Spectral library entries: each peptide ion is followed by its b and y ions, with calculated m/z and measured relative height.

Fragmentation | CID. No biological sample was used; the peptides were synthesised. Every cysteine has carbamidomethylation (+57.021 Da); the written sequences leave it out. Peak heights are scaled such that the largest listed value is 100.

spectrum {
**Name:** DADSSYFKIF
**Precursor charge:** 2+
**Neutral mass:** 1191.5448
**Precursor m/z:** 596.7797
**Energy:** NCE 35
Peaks
187.071 ... 3 b2 / 279.170 ... 25 y2 / 302.098 ... 13 b3 / 389.130 ... 12 b4 / 407.265 ... 24 y3 / 457.698 ... 19 b8^2
476.162 ... 13 b5 / 503.748 ... 12 y8^2 / 514.240 ... 13 b9^2 / 539.266 ... 10 y9^2 / 554.334 ... 37 y4 / 639.226 ... 7 b6
717.397 ... 21 y5 / 786.294 ... 24 b7 / 804.429 ... 12 y6 / 891.461 ... 15 y7 / 914.389 ... 43 b8 / 1006.488 ... 12 y8
1027.473 ... 100 b9
}

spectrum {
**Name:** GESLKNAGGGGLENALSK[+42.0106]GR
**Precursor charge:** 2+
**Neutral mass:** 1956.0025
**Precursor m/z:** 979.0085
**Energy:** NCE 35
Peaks
387.187 ... 3 b4 / 402.246 ... 7 y3 / 436.217 ... 1 b10^2 / 464.728 ... 2 b11^2 / 489.278 ... 24 y4 / 515.282 ... 2 b5
572.309 ... 4 y11^2 / 585.791 ... 3 b13^2 / 600.820 ... 3 y12^2 / 602.362 ... 15 y5 / 629.325 ... 16 b6 / 642.813 ... 2 b14^2
664.849 ... 4 y14^2 / 673.399 ... 14 y6 / 678.331 ... 1 b15^2 / 700.362 ... 18 b7 / 721.871 ... 4 y15^2 / 734.873 ... 1 b16^2
757.384 ... 14 b8 / 778.389 ... 3 b17^2 / 785.918 ... 36 y16^2 / 787.442 ... 34 y7 / 814.405 ... 8 b9 / 842.460 ... 21 y17^2
863.442 ... 2 b18^2 / 871.427 ... 7 b10 / 885.977 ... 59 y18^2 / 891.953 ... 3 b19^2 / 916.485 ... 24 y8 / 928.448 ... 4 b11
950.498 ... 6 y19^2 / 1029.569 ... 9 y9 / 1041.532 ... 8 b12 / 1086.590 ... 22 y10 / 1143.612 ... 23 y11 / 1170.575 ... 12 b13
1200.633 ... 37 y12 / 1257.655 ... 100 y13 / 1284.618 ... 8 b14 / 1328.692 ... 68 y14 / 1355.655 ... 6 b15 / 1442.735 ... 95 y15
1468.739 ... 17 b16 / 1555.771 ... 4 b17 / 1570.830 ... 11 y16 / 1725.877 ... 7 b18 / 1782.898 ... 4 b19
}

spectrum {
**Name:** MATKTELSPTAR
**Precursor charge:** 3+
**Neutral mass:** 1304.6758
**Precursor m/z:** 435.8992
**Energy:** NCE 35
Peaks
175.119 ... 15 y1 / 203.085 ... 16 b2 / 222.632 ... 63 y4^2 / 246.156 ... 4 y2 / 266.148 ... 21 y5^2 / 304.133 ... 2 b3
322.690 ... 3 y6^2 / 331.663 ... 3 b6^2 / 347.204 ... 15 y3 / 388.205 ... 17 b7^2 / 444.257 ... 100 y4 / 480.247 ... 1 b9^2
501.783 ... 4 y9^2 / 531.289 ... 27 y5 / 533.275 ... 2 b5 / 552.306 ... 76 y10^2 / 587.825 ... 97 y11^2 / 644.373 ... 8 y6
662.318 ... 6 b6 / 775.402 ... 12 b7 / 862.434 ... 17 b8 / 874.463 ... 2 y8
}

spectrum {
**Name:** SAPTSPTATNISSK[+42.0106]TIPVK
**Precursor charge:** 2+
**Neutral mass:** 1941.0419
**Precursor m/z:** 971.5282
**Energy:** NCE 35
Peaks
343.234 ... 12 y3 / 444.209 ... 1 b5 / 456.318 ... 2 y4 / 557.366 ... 2 y5 / 713.346 ... 2 b8 / 727.471 ... 1 y6
749.927 ... 8 y14^2 / 793.443 ... 4 y15^2 / 814.503 ... 4 y7 / 892.494 ... 100 y17^2 / 901.535 ... 11 y8 / 928.012 ... 2 y18^2
928.437 ... 1 b10 / 1014.619 ... 3 y9 / 1041.521 ... 3 b11 / 1128.662 ... 7 y10 / 1229.710 ... 9 y11 / 1300.747 ... 4 y12
1401.795 ... 1 y13 / 1486.738 ... 1 b15 / 1498.848 ... 27 y14 / 1585.880 ... 3 y15 / 1599.822 ... 13 b16 / 1686.927 ... 1 y16
1795.944 ... 1 b18
}

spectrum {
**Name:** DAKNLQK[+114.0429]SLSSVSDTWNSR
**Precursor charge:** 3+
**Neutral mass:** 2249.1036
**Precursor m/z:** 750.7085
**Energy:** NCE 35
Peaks
262.151 ... 2 y2 / 315.166 ... 2 b3 / 376.194 ... 5 y3 / 429.209 ... 2 b4 / 456.749 ... 2 b7^2 / 482.728 ... 2 y8^2
500.265 ... 5 b8^2 / 526.244 ... 2 y9^2 / 542.293 ... 10 b5 / 556.807 ... 11 b9^2 / 562.273 ... 13 y4 / 569.760 ... 3 y10^2
600.323 ... 15 b10^2 / 626.302 ... 8 y11^2 / 643.839 ... 16 b11^2 / 663.321 ... 25 y5 / 669.818 ... 2 y12^2 / 670.352 ... 28 b6
693.373 ... 37 b12^2 / 736.889 ... 9 b13^2 / 778.348 ... 26 y6 / 790.887 ... 8 y13^2 / 794.402 ... 13 b14^2 / 844.926 ... 6 b15^2
854.916 ... 4 y14^2 / 865.380 ... 100 y7 / 911.458 ... 2 y15^2 / 912.490 ... 8 b7 / 937.966 ... 5 b16^2 / 964.448 ... 17 y8
968.480 ... 4 y16^2 / 994.987 ... 8 b17^2 / 999.522 ... 3 b8 / 1038.503 ... 3 b18^2 / 1051.480 ... 16 y9 / 1112.606 ... 5 b9
1138.512 ... 26 y10 / 1199.638 ... 2 b10 / 1251.596 ... 1 y11
}

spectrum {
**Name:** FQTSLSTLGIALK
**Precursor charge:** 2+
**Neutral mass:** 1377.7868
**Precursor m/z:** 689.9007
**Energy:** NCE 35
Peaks
260.197 ... 4 y2 / 276.134 ... 30 b2 / 331.234 ... 15 y3 / 377.182 ... 9 b3 / 444.318 ... 8 y4 / 464.214 ... 2 b4
501.340 ... 20 y5 / 552.337 ... 2 y11^2 / 577.298 ... 12 b5 / 614.424 ... 10 y6 / 664.330 ... 4 b6 / 715.471 ... 13 y7
765.378 ... 2 b7 / 802.503 ... 58 y8 / 878.462 ... 6 b8 / 915.587 ... 19 y9 / 935.483 ... 3 b9 / 1002.619 ... 34 y10
1048.567 ... 8 b10 / 1103.667 ... 100 y11 / 1119.604 ... 4 b11 / 1232.688 ... 5 b12
}

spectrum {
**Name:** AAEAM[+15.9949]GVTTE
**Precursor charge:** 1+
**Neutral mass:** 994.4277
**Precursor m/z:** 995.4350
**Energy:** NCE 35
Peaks
490.197 ... 7 b5 / 547.218 ... 3 b6 / 646.286 ... 100 b7 / 653.281 ... 21 y6 / 724.318 ... 6 y7 / 747.334 ... 28 b8
848.382 ... 32 b9 / 853.361 ... 8 y8
}

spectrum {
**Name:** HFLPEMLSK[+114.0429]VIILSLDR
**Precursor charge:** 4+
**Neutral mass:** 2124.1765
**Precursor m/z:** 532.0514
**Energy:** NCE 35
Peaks
175.119 ... 5 y1 / 199.613 ... 3 b3^2 / 245.635 ... 4 y4^2 / 248.139 ... 1 b4^2 / 290.146 ... 8 y2 / 302.177 ... 16 y5^2
312.661 ... 2 b5^2 / 358.719 ... 9 y6^2 / 378.181 ... 4 b6^2 / 390.912 ... 2 y9^3 / 398.219 ... 7 b3 / 399.874 ... 2 b9^3
403.230 ... 29 y3 / 415.261 ... 3 y7^2 / 432.897 ... 2 b10^3 / 434.723 ... 13 b7^2 / 457.617 ... 6 y11^3 / 464.795 ... 3 y8^2
470.592 ... 16 b11^3 / 478.239 ... 6 b8^2 / 490.262 ... 99 y4 / 495.271 ... 6 b4 / 501.297 ... 4 y12^3 / 508.287 ... 47 b12^3
545.981 ... 29 b13^3 / 574.992 ... 30 b14^3 / 576.662 ... 2 y14^3 / 585.864 ... 8 y9^2 / 599.308 ... 2 b9^2 / 603.346 ... 41 y5
612.687 ... 1 b15^3 / 614.357 ... 2 y15^3 / 624.314 ... 12 b5 / 629.380 ... 18 y10^2 / 648.842 ... 19 b10^2 / 651.029 ... 2 b16^3
685.922 ... 14 y11^2 / 705.384 ... 51 b11^2 / 716.430 ... 9 y6 / 751.442 ... 2 y12^2 / 755.354 ... 13 b6 / 761.926 ... 100 b12^2
818.468 ... 14 b13^2 / 861.984 ... 2 b14^2 / 868.439 ... 13 b7 / 955.471 ... 3 b8
}